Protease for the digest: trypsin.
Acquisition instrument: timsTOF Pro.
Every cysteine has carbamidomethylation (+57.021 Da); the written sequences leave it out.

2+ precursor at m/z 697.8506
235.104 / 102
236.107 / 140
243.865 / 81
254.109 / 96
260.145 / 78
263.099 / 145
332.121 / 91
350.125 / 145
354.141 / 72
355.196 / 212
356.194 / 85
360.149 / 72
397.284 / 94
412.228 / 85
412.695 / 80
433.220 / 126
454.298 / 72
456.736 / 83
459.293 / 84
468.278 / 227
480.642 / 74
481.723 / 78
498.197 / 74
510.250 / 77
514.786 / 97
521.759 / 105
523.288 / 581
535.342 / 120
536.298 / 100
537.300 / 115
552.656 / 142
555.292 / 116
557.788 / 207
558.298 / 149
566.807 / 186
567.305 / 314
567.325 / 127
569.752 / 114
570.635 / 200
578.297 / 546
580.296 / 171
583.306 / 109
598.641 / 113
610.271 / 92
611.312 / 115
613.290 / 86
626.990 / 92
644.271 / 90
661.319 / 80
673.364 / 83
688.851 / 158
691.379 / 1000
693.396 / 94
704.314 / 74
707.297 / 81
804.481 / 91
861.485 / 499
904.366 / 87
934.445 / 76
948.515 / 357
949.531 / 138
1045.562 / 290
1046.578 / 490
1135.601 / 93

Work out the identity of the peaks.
{"y5": 578.30, "y6 +L": 691.38, "y8 +GI": 861.49, "y9 +S": 948.52, "y10 +P": 1045.56, "y10(2+)": 523.29, "y11(2+) +S": 566.81, "b2 +DF": 263.10, "b3 +S": 350.13, "b7": 704.31, "y3-17": 433.22, "y11-18(2+)": 557.79, "y11-17(2+)": 558.30, "b3-18": 332.12, "a2": 235.10, "p-18(2+)": 688.85, "internal-PSGI": 355.20, "internal-PSGIL": 468.28}

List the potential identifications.
DFSPSGILGAFQR, 0.99

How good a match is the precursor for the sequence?
Theoretical m/z = 697.8568, thus error = -8.9 ppm.

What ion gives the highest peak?
The annotation at m/z 691.379 is y6, which stands for the last 6 residues (LGAFQR), charge 1+.

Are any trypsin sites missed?
None.